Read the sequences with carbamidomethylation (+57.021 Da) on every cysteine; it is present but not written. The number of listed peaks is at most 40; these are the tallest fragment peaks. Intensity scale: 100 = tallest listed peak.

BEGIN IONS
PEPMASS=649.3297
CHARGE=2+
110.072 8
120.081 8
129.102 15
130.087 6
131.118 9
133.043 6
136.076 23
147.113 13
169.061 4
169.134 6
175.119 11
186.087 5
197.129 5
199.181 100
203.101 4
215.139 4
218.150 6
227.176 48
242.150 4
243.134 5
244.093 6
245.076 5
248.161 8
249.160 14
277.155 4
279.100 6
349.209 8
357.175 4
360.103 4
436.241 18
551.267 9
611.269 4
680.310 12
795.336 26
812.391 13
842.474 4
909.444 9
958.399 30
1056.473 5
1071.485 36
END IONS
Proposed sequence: LILYDEDSTTK - very high
Mods: none; Monoisotopic mass: 1296.6449 Da; Error: -0.1 ppm; Cleavages seen: 9 of 10; Order not fixed by the main ion series: none
Peak annotations: 129.102: y1-H2O, 130.087: y1-NH3, 136.076: imm Y, 147.113: y1, 199.181: a2, 203.101: internal TT, 227.176: b2, 245.076: internal DE, 248.161: y2, 249.160: internal LY-CO, 277.155: internal LY, 279.100: internal YD, 349.209: y3, 360.103: internal DED, 436.241: y4, 551.267: y5, 680.310: y6, 795.336: y7, 958.399: y8, 1071.485: y9

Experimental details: Organisms in this study: Spodoptera frugiperda and Trichoplusia ni. Sample conditions: strain: Sf21; material: cells; extract: tryptic peptides, high pH reversed-phase prefractionated; method: MaxQuant Andromeda peak list, HCD FTMS. Proteolytic enzyme: trypsin. Peaks come from MaxQuant's processed lists, in which most multiply charged fragments are given as 1+.